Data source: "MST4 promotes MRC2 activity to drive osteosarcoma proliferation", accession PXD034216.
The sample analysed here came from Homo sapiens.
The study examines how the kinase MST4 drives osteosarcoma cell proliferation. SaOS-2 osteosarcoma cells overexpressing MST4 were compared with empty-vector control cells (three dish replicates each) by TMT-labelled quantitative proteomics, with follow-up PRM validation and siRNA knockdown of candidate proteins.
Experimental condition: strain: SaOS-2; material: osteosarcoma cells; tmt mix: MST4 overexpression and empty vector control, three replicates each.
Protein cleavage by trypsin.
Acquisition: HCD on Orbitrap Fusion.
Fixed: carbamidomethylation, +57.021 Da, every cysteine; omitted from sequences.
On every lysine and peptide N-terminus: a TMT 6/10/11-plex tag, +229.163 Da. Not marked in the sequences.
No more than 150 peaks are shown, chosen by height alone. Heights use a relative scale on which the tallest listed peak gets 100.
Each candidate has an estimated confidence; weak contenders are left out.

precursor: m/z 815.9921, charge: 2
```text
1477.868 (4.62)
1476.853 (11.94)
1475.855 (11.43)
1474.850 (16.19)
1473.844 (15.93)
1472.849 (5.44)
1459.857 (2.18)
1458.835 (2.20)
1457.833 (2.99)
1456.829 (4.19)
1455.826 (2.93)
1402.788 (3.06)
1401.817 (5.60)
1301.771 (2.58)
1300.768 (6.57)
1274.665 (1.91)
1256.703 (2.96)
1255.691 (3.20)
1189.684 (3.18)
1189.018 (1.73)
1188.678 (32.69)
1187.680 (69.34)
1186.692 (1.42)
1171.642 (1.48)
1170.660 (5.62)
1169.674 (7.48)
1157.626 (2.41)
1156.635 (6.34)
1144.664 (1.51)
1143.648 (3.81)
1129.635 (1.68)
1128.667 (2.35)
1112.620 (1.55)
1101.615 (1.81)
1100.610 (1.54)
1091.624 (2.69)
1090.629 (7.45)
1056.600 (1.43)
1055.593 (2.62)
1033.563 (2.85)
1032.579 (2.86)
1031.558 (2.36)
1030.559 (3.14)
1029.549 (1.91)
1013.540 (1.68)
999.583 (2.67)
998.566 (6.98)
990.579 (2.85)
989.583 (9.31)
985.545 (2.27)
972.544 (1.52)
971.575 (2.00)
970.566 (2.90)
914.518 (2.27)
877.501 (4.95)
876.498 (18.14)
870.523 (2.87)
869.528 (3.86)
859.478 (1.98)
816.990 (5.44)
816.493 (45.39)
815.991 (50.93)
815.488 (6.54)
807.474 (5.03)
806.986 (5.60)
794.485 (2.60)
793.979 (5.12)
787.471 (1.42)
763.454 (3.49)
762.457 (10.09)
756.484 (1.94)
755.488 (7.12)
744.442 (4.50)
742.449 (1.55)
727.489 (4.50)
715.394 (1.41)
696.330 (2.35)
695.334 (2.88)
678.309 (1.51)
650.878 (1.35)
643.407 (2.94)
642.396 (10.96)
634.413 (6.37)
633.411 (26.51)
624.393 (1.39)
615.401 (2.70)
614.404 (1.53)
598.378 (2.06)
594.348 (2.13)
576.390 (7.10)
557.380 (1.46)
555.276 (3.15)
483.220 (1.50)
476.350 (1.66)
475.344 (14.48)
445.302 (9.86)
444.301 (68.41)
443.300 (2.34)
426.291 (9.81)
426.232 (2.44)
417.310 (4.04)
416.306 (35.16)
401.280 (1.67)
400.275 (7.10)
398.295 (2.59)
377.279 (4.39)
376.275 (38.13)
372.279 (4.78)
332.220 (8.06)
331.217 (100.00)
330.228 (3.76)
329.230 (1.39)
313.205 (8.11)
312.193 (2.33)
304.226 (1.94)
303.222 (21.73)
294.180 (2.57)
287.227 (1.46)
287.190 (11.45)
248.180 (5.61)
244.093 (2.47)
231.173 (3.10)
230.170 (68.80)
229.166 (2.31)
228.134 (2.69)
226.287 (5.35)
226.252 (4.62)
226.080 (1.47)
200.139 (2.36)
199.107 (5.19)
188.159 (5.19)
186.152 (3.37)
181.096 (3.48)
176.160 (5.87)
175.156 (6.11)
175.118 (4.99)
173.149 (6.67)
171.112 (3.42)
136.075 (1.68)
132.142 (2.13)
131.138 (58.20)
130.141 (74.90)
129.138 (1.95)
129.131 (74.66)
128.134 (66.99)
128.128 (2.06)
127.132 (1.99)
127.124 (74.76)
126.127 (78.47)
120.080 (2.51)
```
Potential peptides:
- TIPTLNEGTVK | 0.99
Modified residues: only the fixed ones | Elemental formula: C67[13C]8H129N15[15N]2O22 | Theoretical neutral mass: 1629.9707 Da | Error: -0.7 ppm | Explained intensity: 82% | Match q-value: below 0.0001 | From protein: E3 ISG15--protein ligase HERC5 (HERC5, Q9UII4) | Organism: Homo sapiens | Neutral mass: 1629.970 Da | Residues the ladder does not order: none
Explained peaks: y1 = 376.275; y2 = 475.344; y3 = 576.390; y4 = 633.411; y5 = 762.457; y6 = 876.498; y7 = 989.583; y8 = 1090.629; y9 = 1187.680; y9(2+) = 594.348; y10 = 1300.768; y10(2+) = 650.878; b1 = 331.217; b2 = 444.301; b4 = 642.396; b5 = 755.488; b6 = 869.528; b7 = 998.566; b8 = 1055.593; b9 = 1156.635; y4-18 = 615.401; y5-18 = 744.442; y6-17 = 859.478; y7-17 = 972.544; y9-18 = 1169.674; y9-17 = 1170.660; b2-18 = 426.291; b4-18 = 624.393; a1 = 303.222; a2 = 416.306; a4 = 614.404; a5 = 727.489; precursor-18(2+) = 806.986; precursor-17(2+) = 807.474; precursor(2+) = 815.991; internal PT-28 = 171.112; internal PT-18 = 181.096; internal PT = 199.107; internal LN-28 = 200.139; internal NE-18 = 226.080; internal LN = 228.134; internal NE = 244.093; internal IPT-18 = 294.180; internal IPT = 312.193; internal PTLN = 426.232; internal PTLNE = 555.276; tag ion = 230.170; tag reporter = 126.127; tag reporter = 127.124; tag reporter = 127.132; tag reporter = 128.128; tag reporter = 128.134; tag reporter = 129.131; tag reporter = 129.138; tag reporter = 130.141; tag reporter = 131.138; tag reporter isotope = 132.142; tag ion isotope = 231.173; a1 isotope = 304.226; b1 isotope = 332.220; y1 isotope = 377.279; a2 isotope = 417.310; b2 isotope = 445.302; y2 isotope = 476.350; y4 isotope = 634.413; y5 isotope = 763.454; precursor(2+) isotope = 816.493; precursor(2+) 2nd isotope = 816.990; y6 isotope = 877.501; y7 isotope = 990.579; b8 isotope = 1056.600; y8 isotope = 1091.624; y9 isotope = 1188.678; y9 2nd isotope = 1189.684; y10 isotope = 1301.771